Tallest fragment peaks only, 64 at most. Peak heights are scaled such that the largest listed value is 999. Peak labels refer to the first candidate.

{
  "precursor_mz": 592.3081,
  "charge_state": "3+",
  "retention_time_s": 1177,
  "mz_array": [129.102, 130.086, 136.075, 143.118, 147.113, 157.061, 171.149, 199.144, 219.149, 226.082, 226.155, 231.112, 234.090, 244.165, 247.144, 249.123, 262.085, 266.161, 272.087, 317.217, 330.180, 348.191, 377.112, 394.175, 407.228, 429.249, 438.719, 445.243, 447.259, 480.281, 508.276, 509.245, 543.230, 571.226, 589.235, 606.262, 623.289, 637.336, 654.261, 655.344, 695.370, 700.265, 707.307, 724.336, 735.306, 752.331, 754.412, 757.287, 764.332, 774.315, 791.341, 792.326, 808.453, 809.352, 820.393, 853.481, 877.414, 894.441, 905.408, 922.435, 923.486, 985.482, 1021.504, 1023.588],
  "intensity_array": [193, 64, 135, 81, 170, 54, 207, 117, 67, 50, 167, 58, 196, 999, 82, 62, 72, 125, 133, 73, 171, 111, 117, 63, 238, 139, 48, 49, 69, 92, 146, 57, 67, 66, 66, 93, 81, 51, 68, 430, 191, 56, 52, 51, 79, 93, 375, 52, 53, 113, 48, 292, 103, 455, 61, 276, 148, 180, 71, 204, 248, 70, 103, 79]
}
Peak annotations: {"147.113": "y1", "244.165": "y2", "407.228": "y3", "508.276": "y4", "655.344": "y5", "754.412": "y6", "853.481": "y7", "1023.588": "y9", "266.161": "b2", "509.245": "b4", "623.289": "b5", "752.331": "b6", "809.352": "b7", "922.435": "b8", "1021.504": "b9", "129.102": "y1-H2O", "130.086": "y1-NH3", "226.155": "y2-H2O", "637.336": "y5-H2O", "606.262": "b5-NH3", "735.306": "b6-NH3", "791.341": "b7-H2O", "792.326": "b7-NH3", "905.408": "b8-NH3", "724.336": "a6", "894.441": "a8", "171.149": "int VV-CO", "199.144": "int VV", "219.149": "int VF-CO", "231.112": "int FT-H2O", "247.144": "int VF", "249.123": "int FT", "330.180": "int VFT-H2O", "348.191": "int VFT", "447.259": "int VVFT", "136.075": "immonium Y"}
Ranking:
- HKENNEGIVVFTYPK, secure
Mods: none; Calculated mass: 1773.9050 Da; Intensity explained: 71%; Cleavages seen: 12 of 14; Neutral mass: 1773.902 Da; Residues the ladder does not order: H1-K2, E3-N4

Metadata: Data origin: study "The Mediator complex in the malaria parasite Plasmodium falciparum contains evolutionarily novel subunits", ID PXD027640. Origin (species): Plasmodium falciparum 3D7. The study asks whether Plasmodium falciparum has a Mediator complex. It identifies interaction partners of the conserved Mediator subunit PfMed31 by co-immunoprecipitation of HA-tagged PfMed31 from parasites, followed by mass spectrometry. Only one pull-down run is deposited. enzyme=trypsin. The spectra were recorded on Q Exactive.